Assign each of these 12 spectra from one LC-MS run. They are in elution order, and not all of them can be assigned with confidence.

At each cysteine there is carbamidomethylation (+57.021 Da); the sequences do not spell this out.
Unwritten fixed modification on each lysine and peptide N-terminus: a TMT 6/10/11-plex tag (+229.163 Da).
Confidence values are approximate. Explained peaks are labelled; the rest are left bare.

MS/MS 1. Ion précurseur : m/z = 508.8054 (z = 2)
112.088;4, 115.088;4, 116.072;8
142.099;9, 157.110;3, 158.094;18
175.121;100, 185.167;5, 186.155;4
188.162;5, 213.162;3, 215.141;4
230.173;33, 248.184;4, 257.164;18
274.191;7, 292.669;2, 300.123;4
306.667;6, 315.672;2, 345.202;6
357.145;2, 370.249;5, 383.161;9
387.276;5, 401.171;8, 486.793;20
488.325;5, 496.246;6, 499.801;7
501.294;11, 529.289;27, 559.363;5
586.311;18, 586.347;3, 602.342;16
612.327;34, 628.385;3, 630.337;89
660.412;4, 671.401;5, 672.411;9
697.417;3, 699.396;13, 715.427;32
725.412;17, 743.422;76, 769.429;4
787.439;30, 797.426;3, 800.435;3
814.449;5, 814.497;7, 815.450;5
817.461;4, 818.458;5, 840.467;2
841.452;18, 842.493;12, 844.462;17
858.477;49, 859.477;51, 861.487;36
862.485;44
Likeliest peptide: unidentified
Precursor neutral mass: 1015.596 Da

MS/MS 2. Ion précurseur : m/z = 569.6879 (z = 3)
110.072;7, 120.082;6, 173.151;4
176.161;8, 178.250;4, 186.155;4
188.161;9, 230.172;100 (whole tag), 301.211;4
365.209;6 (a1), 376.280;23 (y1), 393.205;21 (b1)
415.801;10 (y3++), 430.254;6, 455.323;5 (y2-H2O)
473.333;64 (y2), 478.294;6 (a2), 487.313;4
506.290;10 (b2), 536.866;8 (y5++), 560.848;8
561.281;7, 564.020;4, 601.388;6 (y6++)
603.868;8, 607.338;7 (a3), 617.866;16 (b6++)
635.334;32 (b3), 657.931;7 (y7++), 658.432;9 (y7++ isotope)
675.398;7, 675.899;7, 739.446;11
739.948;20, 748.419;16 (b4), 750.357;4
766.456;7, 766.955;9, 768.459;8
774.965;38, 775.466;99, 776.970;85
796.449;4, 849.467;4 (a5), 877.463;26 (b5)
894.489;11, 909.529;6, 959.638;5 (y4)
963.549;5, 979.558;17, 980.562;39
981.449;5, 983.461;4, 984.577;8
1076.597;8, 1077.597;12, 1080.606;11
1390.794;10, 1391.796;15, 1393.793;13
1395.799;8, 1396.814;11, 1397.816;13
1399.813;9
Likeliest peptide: M(diox)LEIEKPK (very likely, 90%)
From protein: DNA-directed RNA polymerase subunit alpha (rpoA, B8G1Z4) | Species: Desulfitobacterium hafniense | Precursor neutral mass: 1706.042 Da

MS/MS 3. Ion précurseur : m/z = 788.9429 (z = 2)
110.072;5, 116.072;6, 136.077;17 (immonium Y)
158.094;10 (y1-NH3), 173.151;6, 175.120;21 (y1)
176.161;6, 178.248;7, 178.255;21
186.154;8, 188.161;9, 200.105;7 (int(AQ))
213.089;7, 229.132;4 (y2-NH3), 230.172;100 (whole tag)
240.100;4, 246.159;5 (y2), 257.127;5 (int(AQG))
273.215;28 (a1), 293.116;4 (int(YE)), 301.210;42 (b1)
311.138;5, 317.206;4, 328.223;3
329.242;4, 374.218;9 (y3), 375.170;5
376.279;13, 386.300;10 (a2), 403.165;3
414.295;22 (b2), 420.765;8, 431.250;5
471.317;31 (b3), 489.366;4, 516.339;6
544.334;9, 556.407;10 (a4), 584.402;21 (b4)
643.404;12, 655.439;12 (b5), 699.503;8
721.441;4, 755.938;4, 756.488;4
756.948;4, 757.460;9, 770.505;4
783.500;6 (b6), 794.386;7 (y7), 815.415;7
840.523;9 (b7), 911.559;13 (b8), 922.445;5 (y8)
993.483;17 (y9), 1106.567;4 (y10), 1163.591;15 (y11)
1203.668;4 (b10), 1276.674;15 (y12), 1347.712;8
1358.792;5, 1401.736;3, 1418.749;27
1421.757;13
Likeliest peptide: ALGIAQGAYEQAR (near certain, 99%)
From protein: Acyl-CoA dehydrogenase domain protein (Dhaf_2863, B8FXG7) | Species: Desulfitobacterium hafniense | Precursor neutral mass: 1575.871 Da

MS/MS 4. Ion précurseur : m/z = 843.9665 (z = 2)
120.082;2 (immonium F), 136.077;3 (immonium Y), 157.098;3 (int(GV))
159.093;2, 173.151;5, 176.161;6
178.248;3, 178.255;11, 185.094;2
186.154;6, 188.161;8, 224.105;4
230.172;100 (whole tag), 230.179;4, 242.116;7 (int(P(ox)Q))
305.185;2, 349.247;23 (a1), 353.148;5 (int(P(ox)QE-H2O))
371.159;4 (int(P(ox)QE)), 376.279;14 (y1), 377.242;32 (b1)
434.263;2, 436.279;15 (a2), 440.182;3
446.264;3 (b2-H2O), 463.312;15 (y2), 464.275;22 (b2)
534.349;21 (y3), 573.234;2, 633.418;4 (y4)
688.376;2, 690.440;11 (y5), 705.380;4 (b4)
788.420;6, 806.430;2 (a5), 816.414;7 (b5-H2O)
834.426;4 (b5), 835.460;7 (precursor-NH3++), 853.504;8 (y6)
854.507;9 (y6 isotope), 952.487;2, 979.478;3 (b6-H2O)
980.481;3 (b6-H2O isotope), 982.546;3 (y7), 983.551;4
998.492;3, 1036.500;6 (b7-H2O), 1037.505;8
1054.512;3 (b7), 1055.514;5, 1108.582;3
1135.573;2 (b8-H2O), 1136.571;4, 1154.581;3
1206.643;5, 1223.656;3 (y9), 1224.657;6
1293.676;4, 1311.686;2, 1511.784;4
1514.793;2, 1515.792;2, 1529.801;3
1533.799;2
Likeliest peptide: FSP(ox)QEYGVASK (likely, 70%)
Precursor neutral mass: 1685.918 Da

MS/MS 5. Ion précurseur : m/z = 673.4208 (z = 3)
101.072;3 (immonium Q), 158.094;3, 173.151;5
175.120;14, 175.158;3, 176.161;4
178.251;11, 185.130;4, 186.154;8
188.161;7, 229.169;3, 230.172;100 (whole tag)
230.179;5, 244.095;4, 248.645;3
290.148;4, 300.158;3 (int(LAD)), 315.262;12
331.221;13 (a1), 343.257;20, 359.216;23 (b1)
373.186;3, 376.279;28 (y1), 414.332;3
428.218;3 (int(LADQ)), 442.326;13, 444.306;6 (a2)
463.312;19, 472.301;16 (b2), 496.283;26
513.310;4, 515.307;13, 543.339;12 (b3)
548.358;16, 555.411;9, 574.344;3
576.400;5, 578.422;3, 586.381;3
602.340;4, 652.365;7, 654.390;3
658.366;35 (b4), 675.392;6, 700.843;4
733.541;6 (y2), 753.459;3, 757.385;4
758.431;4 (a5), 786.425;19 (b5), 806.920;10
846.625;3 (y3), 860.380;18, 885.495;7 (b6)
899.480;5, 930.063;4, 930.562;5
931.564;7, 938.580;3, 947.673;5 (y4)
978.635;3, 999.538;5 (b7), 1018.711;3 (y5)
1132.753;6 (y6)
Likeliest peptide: ELADQVNATLKK isolated at M+1 (near certain, 99%)
From protein: Extracellular solute-binding protein family 3 (Dhaf_4752, B8FYZ5) | Species: Desulfitobacterium hafniense | Precursor neutral mass: 2017.241 Da (M+1 peak)

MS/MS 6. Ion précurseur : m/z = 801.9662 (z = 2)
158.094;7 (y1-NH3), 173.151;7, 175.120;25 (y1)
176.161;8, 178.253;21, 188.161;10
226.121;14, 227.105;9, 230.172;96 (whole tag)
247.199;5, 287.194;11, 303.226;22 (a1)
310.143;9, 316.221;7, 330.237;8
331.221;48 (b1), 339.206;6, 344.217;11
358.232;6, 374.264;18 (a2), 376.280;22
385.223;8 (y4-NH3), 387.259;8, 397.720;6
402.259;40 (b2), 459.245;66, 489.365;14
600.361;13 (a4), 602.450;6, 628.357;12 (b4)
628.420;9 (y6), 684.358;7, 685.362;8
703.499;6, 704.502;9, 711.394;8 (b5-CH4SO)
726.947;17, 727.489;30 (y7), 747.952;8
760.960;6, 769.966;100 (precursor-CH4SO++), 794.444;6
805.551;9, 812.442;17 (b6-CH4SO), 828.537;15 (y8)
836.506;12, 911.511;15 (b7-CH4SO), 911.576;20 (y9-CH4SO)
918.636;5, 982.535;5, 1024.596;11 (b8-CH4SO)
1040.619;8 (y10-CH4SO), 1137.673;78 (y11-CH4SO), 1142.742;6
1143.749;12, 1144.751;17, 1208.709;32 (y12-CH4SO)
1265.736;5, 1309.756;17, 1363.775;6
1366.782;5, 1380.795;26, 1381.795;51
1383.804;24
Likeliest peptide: TAPEM(ox)TVLLGGLR (near certain, 99%)
From protein: Catalase-peroxidase (katG, Q24YU1) | Species: Desulfitobacterium hafniense | Precursor neutral mass: 1601.918 Da

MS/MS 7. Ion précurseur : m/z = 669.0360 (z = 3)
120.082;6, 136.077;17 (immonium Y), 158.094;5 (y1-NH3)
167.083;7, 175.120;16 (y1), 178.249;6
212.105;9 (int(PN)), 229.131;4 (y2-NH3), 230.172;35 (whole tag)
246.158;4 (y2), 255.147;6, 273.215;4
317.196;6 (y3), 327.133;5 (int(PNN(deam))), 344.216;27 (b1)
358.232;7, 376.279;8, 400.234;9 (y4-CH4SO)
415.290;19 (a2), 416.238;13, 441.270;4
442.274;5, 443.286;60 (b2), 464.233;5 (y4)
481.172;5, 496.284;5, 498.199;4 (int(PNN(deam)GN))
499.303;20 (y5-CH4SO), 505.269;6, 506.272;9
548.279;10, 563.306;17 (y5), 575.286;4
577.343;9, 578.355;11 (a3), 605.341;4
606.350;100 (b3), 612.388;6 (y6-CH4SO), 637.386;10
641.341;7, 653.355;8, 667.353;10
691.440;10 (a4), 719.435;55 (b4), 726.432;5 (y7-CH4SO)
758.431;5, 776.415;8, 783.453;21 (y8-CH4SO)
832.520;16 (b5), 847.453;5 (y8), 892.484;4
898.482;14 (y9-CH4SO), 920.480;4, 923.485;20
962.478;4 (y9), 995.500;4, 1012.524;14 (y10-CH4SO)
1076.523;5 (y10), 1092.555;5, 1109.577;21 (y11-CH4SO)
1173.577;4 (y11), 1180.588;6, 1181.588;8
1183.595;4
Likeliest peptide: NVYILPNN(deam)GNIVM(ox)AAR (very likely, 95%)
From protein: Dak phosphatase (Dhaf_3837, B8FS65) | Species: Desulfitobacterium hafniense | Precursor neutral mass: 2004.086 Da

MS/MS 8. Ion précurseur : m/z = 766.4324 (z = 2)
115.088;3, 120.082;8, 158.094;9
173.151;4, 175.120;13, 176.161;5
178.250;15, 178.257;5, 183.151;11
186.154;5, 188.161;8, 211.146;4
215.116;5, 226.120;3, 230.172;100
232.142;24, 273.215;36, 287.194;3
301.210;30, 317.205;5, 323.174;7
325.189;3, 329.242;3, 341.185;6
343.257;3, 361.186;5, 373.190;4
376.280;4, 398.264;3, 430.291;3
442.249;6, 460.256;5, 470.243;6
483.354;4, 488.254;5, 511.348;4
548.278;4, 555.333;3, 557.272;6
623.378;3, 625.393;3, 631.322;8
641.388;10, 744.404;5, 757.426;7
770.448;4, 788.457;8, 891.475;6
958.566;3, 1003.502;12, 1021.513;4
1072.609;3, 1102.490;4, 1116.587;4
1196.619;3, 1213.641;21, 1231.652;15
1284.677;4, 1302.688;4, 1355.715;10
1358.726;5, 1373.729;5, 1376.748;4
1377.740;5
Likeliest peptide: not identified
Precursor neutral mass: 1530.850 Da

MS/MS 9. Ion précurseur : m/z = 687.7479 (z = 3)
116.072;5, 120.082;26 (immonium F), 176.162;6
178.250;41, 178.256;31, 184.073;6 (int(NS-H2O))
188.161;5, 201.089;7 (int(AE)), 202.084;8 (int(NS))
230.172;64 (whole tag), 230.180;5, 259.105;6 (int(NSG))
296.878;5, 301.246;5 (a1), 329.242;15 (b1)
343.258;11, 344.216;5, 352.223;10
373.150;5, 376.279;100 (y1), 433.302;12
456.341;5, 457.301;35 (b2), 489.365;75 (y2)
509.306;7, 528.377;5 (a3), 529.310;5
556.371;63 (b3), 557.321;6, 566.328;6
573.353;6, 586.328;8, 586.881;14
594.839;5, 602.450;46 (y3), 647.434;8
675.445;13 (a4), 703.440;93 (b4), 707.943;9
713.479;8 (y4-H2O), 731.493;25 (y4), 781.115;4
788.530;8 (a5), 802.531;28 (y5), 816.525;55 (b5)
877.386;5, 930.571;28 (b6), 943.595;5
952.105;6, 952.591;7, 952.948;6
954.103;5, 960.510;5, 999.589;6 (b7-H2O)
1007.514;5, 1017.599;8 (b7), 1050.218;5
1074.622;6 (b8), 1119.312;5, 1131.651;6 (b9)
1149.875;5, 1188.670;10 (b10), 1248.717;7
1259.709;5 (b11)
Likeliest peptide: VQVFINSGGGAAELLK (near certain, 99%)
From protein: L-lactate permease (Dhaf_3391, B8G2Q9) | Species: Desulfitobacterium hafniense | Precursor neutral mass: 2060.222 Da

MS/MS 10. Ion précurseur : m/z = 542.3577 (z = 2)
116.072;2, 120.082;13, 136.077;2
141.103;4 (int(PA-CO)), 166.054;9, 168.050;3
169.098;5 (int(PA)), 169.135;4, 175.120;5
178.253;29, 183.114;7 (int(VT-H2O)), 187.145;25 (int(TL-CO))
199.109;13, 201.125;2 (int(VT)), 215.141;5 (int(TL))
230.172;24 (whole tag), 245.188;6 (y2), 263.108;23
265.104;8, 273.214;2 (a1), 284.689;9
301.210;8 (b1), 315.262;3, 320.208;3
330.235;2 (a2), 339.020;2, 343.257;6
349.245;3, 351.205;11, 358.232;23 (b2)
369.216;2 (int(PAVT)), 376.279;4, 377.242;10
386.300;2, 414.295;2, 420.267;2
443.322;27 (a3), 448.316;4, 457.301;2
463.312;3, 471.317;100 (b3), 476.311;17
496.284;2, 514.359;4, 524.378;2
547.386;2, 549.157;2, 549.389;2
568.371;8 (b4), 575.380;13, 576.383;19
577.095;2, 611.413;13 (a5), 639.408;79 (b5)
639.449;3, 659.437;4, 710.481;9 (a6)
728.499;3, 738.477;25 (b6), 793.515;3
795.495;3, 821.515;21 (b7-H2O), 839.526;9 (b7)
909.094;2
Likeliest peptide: AGIPAVTLL (near certain, 99%)
From protein: Peptidase M28 (Dhaf_4201, B8FTW6) | Species: Desulfitobacterium hafniense | Precursor neutral mass: 1082.701 Da

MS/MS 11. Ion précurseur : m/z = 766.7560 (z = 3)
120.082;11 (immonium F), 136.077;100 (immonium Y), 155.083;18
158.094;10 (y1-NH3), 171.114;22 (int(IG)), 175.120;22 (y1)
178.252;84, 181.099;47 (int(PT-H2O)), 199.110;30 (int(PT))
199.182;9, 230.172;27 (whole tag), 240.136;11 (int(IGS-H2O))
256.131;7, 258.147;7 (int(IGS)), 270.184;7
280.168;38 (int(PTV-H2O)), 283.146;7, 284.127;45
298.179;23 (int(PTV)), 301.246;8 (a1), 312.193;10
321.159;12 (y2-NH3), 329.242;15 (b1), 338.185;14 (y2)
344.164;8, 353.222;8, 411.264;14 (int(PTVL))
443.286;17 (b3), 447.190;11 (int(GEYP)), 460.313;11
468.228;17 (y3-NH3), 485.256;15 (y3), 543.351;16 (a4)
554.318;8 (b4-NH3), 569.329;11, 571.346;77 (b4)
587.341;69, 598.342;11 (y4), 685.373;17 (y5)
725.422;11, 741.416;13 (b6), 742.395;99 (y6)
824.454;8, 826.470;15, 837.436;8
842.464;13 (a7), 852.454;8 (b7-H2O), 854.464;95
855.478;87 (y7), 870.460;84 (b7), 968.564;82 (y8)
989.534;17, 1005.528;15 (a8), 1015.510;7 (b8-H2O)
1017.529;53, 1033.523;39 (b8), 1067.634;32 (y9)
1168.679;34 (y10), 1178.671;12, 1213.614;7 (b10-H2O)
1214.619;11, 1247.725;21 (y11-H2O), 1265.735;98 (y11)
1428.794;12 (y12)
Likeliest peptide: VGGQP(ox)GEYPTVLIGSIFYR (likely, 70%)
Precursor neutral mass: 2297.246 Da

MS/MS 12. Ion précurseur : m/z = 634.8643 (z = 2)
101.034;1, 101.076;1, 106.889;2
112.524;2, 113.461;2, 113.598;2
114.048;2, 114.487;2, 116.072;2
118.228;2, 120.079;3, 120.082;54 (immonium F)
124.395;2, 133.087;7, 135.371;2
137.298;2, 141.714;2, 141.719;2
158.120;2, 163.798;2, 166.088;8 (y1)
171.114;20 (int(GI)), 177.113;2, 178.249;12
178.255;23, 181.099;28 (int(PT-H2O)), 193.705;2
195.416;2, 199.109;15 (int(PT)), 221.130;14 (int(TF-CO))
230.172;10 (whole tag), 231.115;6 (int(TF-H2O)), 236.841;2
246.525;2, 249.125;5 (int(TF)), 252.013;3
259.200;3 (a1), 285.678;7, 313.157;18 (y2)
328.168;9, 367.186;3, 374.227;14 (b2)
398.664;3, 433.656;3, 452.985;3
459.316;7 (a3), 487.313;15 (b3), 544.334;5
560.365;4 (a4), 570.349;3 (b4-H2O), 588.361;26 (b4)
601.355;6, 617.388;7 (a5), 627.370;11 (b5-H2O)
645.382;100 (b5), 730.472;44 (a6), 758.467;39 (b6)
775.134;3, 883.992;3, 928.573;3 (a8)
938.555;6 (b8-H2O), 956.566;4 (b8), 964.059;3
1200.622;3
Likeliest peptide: GSLTGIPTFF (near certain, 99%)
From protein: Replicative DNA helicase (Dhaf_4929, B8G0I7) | Species: Desulfitobacterium hafniense | Precursor neutral mass: 1267.714 Da

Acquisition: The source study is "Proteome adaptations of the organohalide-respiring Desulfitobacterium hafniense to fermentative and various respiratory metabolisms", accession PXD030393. Sampled organism(s): Desulfitobacterium hafniense DCB-2. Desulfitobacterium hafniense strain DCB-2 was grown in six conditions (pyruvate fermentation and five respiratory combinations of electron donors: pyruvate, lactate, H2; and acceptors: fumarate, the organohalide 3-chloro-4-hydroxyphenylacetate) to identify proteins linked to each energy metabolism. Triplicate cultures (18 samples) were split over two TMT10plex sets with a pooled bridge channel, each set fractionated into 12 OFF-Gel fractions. Experimental condition: strain: DCB-2; material: cells; extract: OFF-Gel peptide fraction; fraction: 07. The peptides come from proteins digested with trypsin. Instrument = Orbitrap Fusion Lumos; fragmentation = HCD.